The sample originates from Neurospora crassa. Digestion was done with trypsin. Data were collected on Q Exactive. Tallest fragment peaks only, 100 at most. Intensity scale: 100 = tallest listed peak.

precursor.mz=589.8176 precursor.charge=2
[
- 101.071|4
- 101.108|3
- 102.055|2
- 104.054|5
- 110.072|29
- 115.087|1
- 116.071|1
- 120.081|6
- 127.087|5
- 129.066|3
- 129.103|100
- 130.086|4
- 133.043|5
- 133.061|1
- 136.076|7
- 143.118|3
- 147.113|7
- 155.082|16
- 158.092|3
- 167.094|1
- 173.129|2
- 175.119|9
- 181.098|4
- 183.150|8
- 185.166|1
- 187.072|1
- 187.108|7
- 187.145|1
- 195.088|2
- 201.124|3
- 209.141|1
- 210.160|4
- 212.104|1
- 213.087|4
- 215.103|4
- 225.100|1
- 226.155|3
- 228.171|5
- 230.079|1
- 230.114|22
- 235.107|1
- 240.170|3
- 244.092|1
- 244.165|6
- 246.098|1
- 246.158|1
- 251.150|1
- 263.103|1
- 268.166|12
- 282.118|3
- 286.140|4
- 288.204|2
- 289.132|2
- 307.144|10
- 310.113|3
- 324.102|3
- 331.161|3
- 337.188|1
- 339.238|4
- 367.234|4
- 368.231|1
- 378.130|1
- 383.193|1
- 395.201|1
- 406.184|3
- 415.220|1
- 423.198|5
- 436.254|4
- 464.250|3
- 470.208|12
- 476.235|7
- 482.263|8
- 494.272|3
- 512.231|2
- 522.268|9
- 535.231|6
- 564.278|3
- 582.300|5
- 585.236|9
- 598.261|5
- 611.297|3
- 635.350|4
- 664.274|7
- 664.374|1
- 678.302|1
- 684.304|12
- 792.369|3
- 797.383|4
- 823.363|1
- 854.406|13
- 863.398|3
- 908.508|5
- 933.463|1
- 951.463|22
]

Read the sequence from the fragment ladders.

The precursor, m/z 589.8176 with charge state 2+, has neutral mass 1177.621 Da.

y series (read from the C-terminus; start 19.018, water plus a proton):
y1 147.113: +128.095 = K
y2 307.144: +160.031 = C(+57.02)
y3 470.208: +163.064 = Y
y4 585.236: +115.028 = D
y5 684.304: +99.068 = V
y6 797.383: +113.079 = L/I
y7 854.406: +57.023 = G
y8 951.463: +97.057 = P
Subtracting the last y ion from MH+: 227.16 = a gap (could be K + V, in either order)

Together the steps give [227.16]PGLVDYC[Carbamidomethyl]K, with each open stretch written as its mass. L = Leu or Ile.

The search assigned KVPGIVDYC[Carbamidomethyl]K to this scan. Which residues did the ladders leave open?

Gap 227.16 -> KV (227.163)
The peptide's calculated mass is 1177.617 Da.

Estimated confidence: 99%
Explained peaks: 147.11 -> y1; 307.14 -> y2; 470.21 -> y3; 585.24 -> y4; 684.30 -> y5; 797.38 -> y6; 854.41 -> y7; 951.46 -> y8; 476.24 -> y8 2+; 228.17 -> b2; 129.10 -> y1-H2O; 130.09 -> y1-NH3; 289.13 -> y2-H2O; 210.16 -> b2-H2O; 101.11 -> a1; 268.17 -> int. PGI; 367.23 -> int. VPGI; 482.26 -> int. PGIVD; 133.04 -> C(cam) immonium; 136.08 -> Y immonium